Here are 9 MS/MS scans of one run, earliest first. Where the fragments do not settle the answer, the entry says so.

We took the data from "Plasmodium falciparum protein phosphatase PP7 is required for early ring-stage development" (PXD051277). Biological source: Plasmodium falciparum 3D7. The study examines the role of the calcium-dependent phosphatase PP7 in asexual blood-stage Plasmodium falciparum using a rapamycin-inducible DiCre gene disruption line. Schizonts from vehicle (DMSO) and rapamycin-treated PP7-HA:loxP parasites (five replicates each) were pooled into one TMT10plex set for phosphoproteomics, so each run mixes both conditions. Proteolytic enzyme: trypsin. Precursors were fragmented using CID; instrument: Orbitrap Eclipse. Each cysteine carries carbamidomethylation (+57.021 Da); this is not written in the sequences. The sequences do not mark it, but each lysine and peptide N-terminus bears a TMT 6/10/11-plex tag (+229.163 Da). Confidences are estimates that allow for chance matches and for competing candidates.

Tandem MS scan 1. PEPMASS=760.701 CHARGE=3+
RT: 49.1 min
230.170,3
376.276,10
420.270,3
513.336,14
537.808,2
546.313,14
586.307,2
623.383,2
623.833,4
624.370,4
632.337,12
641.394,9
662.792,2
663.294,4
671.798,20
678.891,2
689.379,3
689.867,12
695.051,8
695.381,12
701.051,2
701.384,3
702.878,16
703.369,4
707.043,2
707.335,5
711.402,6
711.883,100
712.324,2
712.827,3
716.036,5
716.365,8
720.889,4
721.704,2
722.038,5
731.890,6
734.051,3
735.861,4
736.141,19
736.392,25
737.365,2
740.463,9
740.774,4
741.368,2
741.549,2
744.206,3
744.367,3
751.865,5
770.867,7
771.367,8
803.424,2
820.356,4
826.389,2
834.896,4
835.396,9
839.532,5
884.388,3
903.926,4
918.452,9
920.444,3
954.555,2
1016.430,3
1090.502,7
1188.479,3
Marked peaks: 230.170 -> tag ion, 376.276 -> y1, 420.270 -> y5^2+, 513.336 -> y2, 546.313 -> y7^2+, 623.383 -> y3-18, 624.370 -> y3-17, 632.337 -> y9^2+, 641.394 -> y3, 671.798 -> b10-98^2+, 740.463 -> y4, 770.867 -> b12-98^2+, 771.367 -> b12-98^2+ isotope, 803.424 -> b5-98, 834.896 -> b13-98^2+, 835.396 -> b13-98^2+ isotope, 839.532 -> y5, 918.452 -> b6-98, 954.555 -> y6, 1016.430 -> b6, 1090.502 -> b8-98, 1188.479 -> b8
What it could be:
#1 INYNS(ph)DGDHDVVQHK isolated at M+1, confident

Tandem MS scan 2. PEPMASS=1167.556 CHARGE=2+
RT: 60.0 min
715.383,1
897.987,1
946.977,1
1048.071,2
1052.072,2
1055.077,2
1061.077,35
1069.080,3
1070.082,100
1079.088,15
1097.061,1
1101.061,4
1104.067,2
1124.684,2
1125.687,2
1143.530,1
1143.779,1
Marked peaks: 715.383 -> b5-98, 1124.684 -> y5, 1125.687 -> y5 isotope
What it could be:
#1 DTS(ph)SIS(ph)NDYNNKK isolated at M+1, unlikely
#2 DTSS(ph)IS(ph)NDYNNKK isolated at M+1, unlikely
#3 DT(ph)SSIS(ph)NDYNNKK isolated at M+1, unlikely
These differ only in where the modification sits.

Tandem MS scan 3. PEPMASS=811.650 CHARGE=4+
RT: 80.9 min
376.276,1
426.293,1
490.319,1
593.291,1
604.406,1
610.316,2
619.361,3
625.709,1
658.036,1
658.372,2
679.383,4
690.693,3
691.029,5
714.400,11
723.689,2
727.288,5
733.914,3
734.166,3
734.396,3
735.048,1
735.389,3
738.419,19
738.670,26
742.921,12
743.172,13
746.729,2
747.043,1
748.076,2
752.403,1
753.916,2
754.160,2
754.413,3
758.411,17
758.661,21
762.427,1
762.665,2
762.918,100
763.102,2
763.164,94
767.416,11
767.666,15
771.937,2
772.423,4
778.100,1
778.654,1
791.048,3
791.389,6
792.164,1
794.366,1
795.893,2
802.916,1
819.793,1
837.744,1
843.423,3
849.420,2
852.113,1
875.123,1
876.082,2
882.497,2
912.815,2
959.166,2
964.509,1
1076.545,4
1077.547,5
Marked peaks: 376.276 -> y1, 426.293 -> b2-98, 490.319 -> y2, 593.291 -> b3-98, 619.361 -> y3, 734.396 -> y4, 849.420 -> y5, 1076.545 -> y7, 1077.547 -> y7 isotope
What it could be:
#1 T(ph)LS(ph)LT(ph)HSKKEDNIDDENK, possible
#2 T(ph)LS(ph)LTHS(ph)KKEDNIDDENK, unlikely
#3 T(ph)LSLT(ph)HS(ph)KKEDNIDDENK, unlikely
These differ only in where the modification sits.

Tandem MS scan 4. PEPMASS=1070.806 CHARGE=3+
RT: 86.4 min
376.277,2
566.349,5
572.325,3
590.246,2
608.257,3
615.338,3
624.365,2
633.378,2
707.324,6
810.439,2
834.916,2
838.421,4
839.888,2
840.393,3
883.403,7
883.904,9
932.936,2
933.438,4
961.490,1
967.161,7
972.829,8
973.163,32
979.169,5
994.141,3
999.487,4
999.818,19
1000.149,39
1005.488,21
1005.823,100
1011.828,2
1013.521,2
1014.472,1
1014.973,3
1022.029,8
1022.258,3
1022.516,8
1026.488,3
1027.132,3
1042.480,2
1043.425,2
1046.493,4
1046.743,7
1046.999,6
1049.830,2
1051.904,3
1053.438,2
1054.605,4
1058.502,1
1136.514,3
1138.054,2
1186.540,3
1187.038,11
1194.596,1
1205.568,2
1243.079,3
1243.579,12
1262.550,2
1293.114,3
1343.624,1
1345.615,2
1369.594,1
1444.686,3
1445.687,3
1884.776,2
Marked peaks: 376.277 -> y1, 566.349 -> y6-98^2+, 572.325 -> b3, 615.338 -> y6^2+, 1058.502 -> b7, 1205.568 -> b8
What it could be:
#1 LNDENNEFS(ph)S(ph)NNVDNKS(ph)TNK, possible
#2 LNDENNEFS(ph)S(ph)NNVDNKST(ph)NK, unlikely
These differ only in where the modification sits.

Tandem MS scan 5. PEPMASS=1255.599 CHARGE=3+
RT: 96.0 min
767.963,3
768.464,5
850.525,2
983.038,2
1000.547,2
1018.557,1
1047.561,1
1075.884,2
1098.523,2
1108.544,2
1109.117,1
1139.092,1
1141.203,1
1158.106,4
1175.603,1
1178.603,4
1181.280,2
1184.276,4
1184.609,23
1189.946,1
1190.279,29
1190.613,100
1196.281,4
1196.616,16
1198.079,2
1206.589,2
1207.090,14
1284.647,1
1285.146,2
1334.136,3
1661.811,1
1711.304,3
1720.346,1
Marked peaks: 767.963 -> y11^2+, 768.464 -> y11^2+ isotope, 850.525 -> y5, 1000.547 -> b5-98, 1098.523 -> b5, 1284.647 -> y20-98^2+, 1285.146 -> y20-98^2+ isotope
What it could be:
#1 DNKS(ph)DYENS(ph)EANEDNIRITSPYLTK isolated at M+1, unlikely
#2 DNKS(ph)DYENSEANEDNIRITS(ph)PYLTK isolated at M+1, unlikely
#3 DNKSDYENS(ph)EANEDNIRITS(ph)PYLTK isolated at M+1, unlikely
These differ only in where the modification sits.

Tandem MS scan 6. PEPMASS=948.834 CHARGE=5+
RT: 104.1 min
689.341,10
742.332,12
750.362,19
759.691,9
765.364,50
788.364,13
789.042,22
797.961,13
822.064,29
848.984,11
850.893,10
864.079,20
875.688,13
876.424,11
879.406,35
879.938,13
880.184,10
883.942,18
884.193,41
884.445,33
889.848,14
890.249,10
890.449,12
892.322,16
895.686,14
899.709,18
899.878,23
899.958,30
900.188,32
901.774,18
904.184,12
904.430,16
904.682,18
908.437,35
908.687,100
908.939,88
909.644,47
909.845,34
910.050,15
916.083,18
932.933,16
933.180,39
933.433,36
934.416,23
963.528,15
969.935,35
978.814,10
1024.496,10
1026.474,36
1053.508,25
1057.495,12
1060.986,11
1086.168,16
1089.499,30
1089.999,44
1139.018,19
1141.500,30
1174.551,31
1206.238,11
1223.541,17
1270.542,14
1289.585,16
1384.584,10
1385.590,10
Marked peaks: 750.362 -> b4, 765.364 -> b15^3+, 788.364 -> y12^2+, 789.042 -> b16^3+, 822.064 -> b17^3+, 879.406 -> b5, 934.416 -> y14^2+, 969.935 -> y15^2+, 1024.496 -> b13-17^2+, 1026.474 -> b6, 1060.986 -> y17-98^2+, 1086.168 -> y25^3+, 1089.499 -> y18-98^2+, 1089.999 -> y18-98^2+ isotope, 1139.018 -> b15-17^2+, 1141.500 -> b7, 1174.551 -> b16-17^2+, 1223.541 -> y20^2+, 1270.542 -> b8, 1384.584 -> b9, 1385.590 -> b9 isotope
What it could be:
#1 YQNDEFDENVSHKNDAVGS(ph)IAYEMEQNEINEQERR isolated at M+1, probable

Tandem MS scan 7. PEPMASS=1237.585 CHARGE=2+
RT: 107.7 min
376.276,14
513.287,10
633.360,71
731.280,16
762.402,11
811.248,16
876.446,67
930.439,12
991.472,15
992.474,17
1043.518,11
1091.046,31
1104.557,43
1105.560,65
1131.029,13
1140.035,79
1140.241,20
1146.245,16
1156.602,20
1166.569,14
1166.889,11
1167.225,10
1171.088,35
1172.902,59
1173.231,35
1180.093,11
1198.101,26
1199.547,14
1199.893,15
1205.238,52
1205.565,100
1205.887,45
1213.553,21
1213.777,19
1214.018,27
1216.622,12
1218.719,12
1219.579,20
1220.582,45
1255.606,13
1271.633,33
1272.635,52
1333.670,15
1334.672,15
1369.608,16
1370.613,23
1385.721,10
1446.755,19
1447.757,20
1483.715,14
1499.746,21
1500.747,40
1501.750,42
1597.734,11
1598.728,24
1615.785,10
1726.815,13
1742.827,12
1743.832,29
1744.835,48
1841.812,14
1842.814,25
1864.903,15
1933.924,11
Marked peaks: 376.276 -> y1, 513.287 -> b3-98, 633.360 -> y3, 762.402 -> y4, 876.446 -> y5, 930.439 -> b7-98, 991.472 -> y6, 992.474 -> y6 isotope, 1043.518 -> b8-98, 1104.557 -> y7, 1105.560 -> y7 isotope, 1156.602 -> b9-98, 1219.579 -> y8, 1220.582 -> y8 isotope, 1271.633 -> b10-98, 1272.635 -> b10-98 isotope, 1369.608 -> b10, 1370.613 -> b10 isotope, 1499.746 -> b12-98, 1500.747 -> b12-98 isotope, 1501.750 -> b12-98 2nd isotope, 1597.734 -> b12, 1598.728 -> b12 isotope, 1742.827 -> b14-98, 1743.832 -> b14-98 isotope, 1744.835 -> b14-98 2nd isotope
What it could be:
#1 DVS(ph)NSSELLDLDNEPCK isolated at M+1, possible
#2 DVSNS(ph)SELLDLDNEPCK isolated at M+1, unlikely
#3 DVSNSS(ph)ELLDLDNEPCK isolated at M+1, unlikely
These differ only in where the modification sits.

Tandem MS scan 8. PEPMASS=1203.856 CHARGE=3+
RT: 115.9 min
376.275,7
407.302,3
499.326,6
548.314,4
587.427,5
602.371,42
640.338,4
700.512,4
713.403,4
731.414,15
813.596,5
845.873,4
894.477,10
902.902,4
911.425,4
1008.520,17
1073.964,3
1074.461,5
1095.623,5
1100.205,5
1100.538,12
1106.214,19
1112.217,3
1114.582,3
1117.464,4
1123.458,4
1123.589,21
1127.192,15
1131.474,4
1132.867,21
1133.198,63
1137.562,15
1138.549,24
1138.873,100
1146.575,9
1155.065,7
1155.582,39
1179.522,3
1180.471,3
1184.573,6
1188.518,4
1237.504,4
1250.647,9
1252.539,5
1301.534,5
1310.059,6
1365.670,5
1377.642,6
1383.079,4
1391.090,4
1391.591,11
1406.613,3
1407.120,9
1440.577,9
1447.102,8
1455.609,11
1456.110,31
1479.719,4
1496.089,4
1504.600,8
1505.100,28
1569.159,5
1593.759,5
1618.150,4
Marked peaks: 376.275 -> y1, 407.302 -> b3^2+, 499.326 -> b5-98^2+, 548.314 -> b5^2+, 587.427 -> b1, 602.371 -> y3, 640.338 -> b7-98^2+, 700.512 -> b2, 713.403 -> y4-18, 731.414 -> y4, 813.596 -> b3, 845.873 -> b10-98^2+, 894.477 -> y5, 902.902 -> b11-98^2+, 911.425 -> y13^2+, 1008.520 -> y6, 1073.964 -> b14-98^2+, 1074.461 -> b14-98^2+ isotope, 1095.623 -> b5, 1131.474 -> b15-98^2+, 1137.562 -> y7, 1180.471 -> b15^2+, 1250.647 -> y8, 1252.539 -> b17-98^2+, 1301.534 -> b17^2+, 1365.670 -> y9, 1377.642 -> b7, 1391.090 -> b19-98^2+, 1391.591 -> b19-98^2+ isotope, 1455.609 -> b20-98^2+, 1456.110 -> b20-98^2+ isotope, 1479.719 -> y10, 1496.089 -> b20-17^2+, 1504.600 -> b20^2+, 1505.100 -> b20^2+ isotope, 1593.759 -> y11
What it could be:
#1 KILS(ph)DS(ph)DS(ph)EDNNNNDIENYEPEK, confident

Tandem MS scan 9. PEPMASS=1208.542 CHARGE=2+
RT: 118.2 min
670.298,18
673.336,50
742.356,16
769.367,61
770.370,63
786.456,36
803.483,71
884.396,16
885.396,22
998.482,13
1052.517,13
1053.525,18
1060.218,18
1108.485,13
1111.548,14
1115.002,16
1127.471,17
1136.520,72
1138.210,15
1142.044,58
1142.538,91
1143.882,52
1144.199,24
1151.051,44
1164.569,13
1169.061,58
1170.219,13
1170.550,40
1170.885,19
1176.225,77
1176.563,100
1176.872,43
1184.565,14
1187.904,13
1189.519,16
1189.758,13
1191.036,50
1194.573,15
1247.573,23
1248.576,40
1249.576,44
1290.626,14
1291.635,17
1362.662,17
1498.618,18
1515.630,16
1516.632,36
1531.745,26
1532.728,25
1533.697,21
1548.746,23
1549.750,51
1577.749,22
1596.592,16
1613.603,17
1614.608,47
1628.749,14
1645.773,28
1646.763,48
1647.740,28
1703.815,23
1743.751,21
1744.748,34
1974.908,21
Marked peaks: 670.298 -> y5, 673.336 -> b4, 742.356 -> b5-98, 769.367 -> y6, 770.370 -> y6 isotope, 884.396 -> y7, 885.396 -> y7 isotope, 1142.538 -> y9-18, 1247.573 -> y10, 1248.576 -> y10 isotope, 1249.576 -> y10 2nd isotope, 1548.746 -> b12-98, 1549.750 -> b12-98 isotope
What it could be:
#1 DVNDS(ph)NTISYIDVYSMNR isolated at M+1, likely
#2 DVNDSNT(ph)ISYIDVYSMNR isolated at M+1, unlikely
These differ only in where the modification sits.